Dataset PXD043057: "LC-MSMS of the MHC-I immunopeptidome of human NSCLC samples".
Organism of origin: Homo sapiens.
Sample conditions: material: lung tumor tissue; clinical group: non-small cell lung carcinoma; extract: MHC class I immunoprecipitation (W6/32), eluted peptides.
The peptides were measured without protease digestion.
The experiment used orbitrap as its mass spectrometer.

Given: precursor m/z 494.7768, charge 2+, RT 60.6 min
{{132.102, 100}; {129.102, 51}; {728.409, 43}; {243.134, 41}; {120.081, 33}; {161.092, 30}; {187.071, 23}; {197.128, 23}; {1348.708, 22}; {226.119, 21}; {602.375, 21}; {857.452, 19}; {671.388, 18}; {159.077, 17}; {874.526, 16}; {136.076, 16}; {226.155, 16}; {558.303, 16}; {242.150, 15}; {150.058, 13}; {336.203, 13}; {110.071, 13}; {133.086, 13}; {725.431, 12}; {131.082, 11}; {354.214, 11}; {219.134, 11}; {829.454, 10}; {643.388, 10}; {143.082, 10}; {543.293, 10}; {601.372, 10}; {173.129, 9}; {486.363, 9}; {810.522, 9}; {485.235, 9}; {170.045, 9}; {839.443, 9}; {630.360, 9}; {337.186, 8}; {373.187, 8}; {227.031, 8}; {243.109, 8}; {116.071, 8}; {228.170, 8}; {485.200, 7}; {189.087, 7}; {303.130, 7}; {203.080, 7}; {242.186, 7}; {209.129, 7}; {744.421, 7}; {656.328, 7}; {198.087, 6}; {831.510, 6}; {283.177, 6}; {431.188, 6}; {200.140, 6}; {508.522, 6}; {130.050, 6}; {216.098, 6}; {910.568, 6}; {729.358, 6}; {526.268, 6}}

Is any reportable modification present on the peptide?
No reportable modification.

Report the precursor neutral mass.
The calculation (m/z − 1.00728) × 2 returns 987.539 Da.

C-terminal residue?
L/I = leucine or isoleucine.

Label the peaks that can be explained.
ion	m/z
y1	132.102
b2	226.155
b3	354.214
b5	558.303
b6	671.388
b7	728.409
b8	857.452
y2-H2O	243.134
b2-NH3	209.129
b3-NH3	337.186
b8-H2O	839.443
a6	643.388
a8	829.454
internal-PQF	373.187
internal-PQFGL	543.293
imm. F	120.081

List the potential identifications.
KPQFGLGEL
How sure: high
Could also be: -

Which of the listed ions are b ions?
b2, b3, b5, b6, b7 and b8.